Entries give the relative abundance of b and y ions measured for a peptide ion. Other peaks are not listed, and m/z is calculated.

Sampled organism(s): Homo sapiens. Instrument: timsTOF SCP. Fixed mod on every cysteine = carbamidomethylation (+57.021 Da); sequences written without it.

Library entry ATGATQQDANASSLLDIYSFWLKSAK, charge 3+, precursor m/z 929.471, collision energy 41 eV
301.151/46 <b4>
305.182/33 <y3>
402.198/48 <b5>
483.774/100 <y8(2+)>
530.257/44 <b6>
658.315/42 <b7>
679.361/41 <y11(2+)>
844.380/49 <b9>
879.477/68 <y15(2+)>
879.509/35 <y7>
1007.536/73 <y18(2+)>
1065.049/59 <y19(2+)>
1129.079/49 <y20(2+)>
1129.604/23 <y9>
1357.715/26 <y11>

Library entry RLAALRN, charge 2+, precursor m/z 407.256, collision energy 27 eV
289.162/89 <y2>
341.230/100 <b3>
402.246/92 <y3>
412.267/30 <b4>
473.283/70 <y4>
525.351/64 <b5>
544.320/86 <y5>
657.404/49 <y6>

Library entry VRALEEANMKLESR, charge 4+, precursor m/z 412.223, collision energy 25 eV
327.214/78 <b3>
391.194/45 <y3>
440.298/92 <b4>
474.750/100 <y8(2+)>
504.278/16 <y4>
569.341/58 <b5>
632.373/32 <y5>
763.413/37 <y6>
769.420/17 <b7>
877.456/34 <y7>

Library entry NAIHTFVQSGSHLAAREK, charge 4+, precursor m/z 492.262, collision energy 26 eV
412.741/68 <y7(2+)>
432.257/45 <y3>
436.230/35 <b4>
456.240/100 <b8(2+)>
484.767/64 <y9(2+)>
503.294/52 <y4>
528.267/78 <b10(2+)>
528.283/80 <y10(2+)>
537.278/41 <b5>
574.331/53 <y5>
592.313/70 <y11(2+)>
684.346/36 <b6>
687.415/90 <y6>
715.381/72 <y13(2+)>
732.373/5 <b14(2+)>
765.905/75 <y14(2+)>
824.474/37 <y7>
834.434/5 <y15(2+)>
911.473/52 <b8>
968.527/44 <y9>

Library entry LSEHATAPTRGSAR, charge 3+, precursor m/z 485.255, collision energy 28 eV
320.158/59 <b6(2+)>
458.752/100 <y9(2+)>
467.225/51 <b4>
494.270/66 <y10(2+)>
538.262/88 <b5>
546.311/39 <y5>
562.800/70 <y11(2+)>
604.805/82 <b12(2+)>
627.321/82 <y12(2+)>
640.323/68 <b13(2+)>
670.837/57 <y13(2+)>
710.347/49 <b7>
744.411/64 <y7>

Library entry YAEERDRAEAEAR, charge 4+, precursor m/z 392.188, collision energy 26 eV
246.156/59 <y2>
375.199/81 <y3>
401.712/94 <y7(2+)>
446.236/82 <y4>
459.225/83 <y8(2+)>
496.233/65 <b8(2+)>
575.278/100 <y5>
646.315/26 <y6>
649.294/69 <b5>

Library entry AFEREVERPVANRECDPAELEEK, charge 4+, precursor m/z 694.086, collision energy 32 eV
276.155/29 <y2>
405.198/22 <y3>
509.259/100 <b8(2+)>
633.299/24 <b5>
718.362/45 <y6>
815.415/34 <y7>
861.410/25 <b7>
878.912/57 <y15(2+)>

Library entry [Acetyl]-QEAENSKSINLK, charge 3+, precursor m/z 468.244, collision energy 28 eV
260.197/37 <y2>
287.682/100 <y5(2+)>
572.267/77 <b10(2+)>
574.356/50 <y5>
829.369/46 <b7>

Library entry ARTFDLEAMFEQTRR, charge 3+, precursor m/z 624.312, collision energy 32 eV
519.761/67 <y8(2+)>
591.289/59 <b5>
689.369/58 <y5>
704.373/16 <b6>
771.872/61 <y12(2+)>
833.415/30 <b7>
900.447/51 <y14(2+)>
904.452/70 <b8>
967.478/31 <y7>
1035.493/100 <b9>

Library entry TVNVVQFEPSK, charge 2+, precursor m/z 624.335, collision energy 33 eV
234.145/25 <y2>
315.166/82 <b3>
331.198/43 <y3>
414.235/24 <b4>
460.240/28 <y4>
513.303/21 <b5>
607.309/37 <y5>
641.362/25 <b6>
735.367/100 <y6>
788.430/15 <b7>
834.436/45 <y7>
917.473/18 <b8>
933.504/18 <y8>
1047.547/19 <y9>
1146.615/15 <y10>

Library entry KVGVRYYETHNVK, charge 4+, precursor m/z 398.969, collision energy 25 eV
246.181/37 <y2>
270.684/100 <b5(2+)>
360.224/40 <y3>
497.283/44 <y4>
498.269/59 <b8(2+)>
683.349/44 <y11(2+)>
727.373/62 <y6>

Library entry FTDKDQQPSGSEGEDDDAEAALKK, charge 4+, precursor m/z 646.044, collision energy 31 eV
423.240/71 <y8(2+)>
524.241/24 <b9(2+)>
530.366/71 <y5>
730.446/27 <y7>
735.331/42 <b6>
767.847/46 <y15(2+)>
859.889/100 <y17(2+)>
1261.591/28 <y12>